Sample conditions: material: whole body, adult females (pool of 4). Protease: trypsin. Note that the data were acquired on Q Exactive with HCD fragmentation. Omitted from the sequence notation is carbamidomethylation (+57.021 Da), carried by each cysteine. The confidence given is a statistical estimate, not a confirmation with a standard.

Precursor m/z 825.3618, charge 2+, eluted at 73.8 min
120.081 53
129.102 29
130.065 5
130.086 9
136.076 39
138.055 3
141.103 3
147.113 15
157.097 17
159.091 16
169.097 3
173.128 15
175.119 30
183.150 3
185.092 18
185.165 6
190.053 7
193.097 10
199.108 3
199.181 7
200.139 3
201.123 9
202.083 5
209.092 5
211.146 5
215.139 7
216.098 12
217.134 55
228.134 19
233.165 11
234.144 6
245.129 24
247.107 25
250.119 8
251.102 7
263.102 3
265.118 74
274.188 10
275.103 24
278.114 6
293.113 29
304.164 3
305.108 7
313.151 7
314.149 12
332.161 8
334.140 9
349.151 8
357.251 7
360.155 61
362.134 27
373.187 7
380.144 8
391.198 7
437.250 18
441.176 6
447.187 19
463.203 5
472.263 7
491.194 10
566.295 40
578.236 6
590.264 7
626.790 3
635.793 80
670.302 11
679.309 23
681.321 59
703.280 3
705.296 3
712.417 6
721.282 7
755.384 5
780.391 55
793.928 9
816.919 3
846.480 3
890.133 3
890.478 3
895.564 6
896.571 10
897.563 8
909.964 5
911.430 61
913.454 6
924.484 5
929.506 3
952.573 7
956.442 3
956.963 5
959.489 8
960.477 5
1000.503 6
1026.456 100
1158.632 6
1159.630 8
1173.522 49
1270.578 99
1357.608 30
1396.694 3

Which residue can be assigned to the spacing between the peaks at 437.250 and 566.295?
The spacing comes out at 129.045. That corresponds to glutamate (E), residue mass 129.043.

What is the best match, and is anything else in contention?
EYSPFDMVDEYVR
Assignment confidence: 0.99

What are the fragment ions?
1026.46 = y8, 1270.58 = y10, 635.79 = y10^2+, 265.12 = a2, 911.43 = y7, 360.16 = PFD internal, 681.32 = y5, 217.13 = PF-CO internal, 780.39 = y6, 120.08 = imm(F), 1173.52 = y9, 566.30 = y4, 136.08 = imm(Y), 1357.61 = y11, 175.12 = y1, 293.11 = b2, 362.13 = b3-H2O, 245.13 = PF internal, 275.10 = b2-H2O, 679.31 = y11^2+, 447.19 = SPFD internal, 185.09 = SP internal, 437.25 = y3, 157.10 = SP-CO internal, 314.15 = SPF-H2O internal, 670.30 = y11-H2O^2+, 491.19 = PFDM internal, 274.19 = y2, 332.16 = SPF internal, 380.14 = b3, 251.10 = YS internal, 721.28 = b6-H2O, 590.26 = PFDMV internal, 626.79 = y10-H2O^2+, 263.10 = FD internal, 705.30 = PFDMVD internal

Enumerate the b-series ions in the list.
b2 and b3.

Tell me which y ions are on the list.
y1, y2, y3, y4, y5, y6, y7, y8, y9, y10 and y11.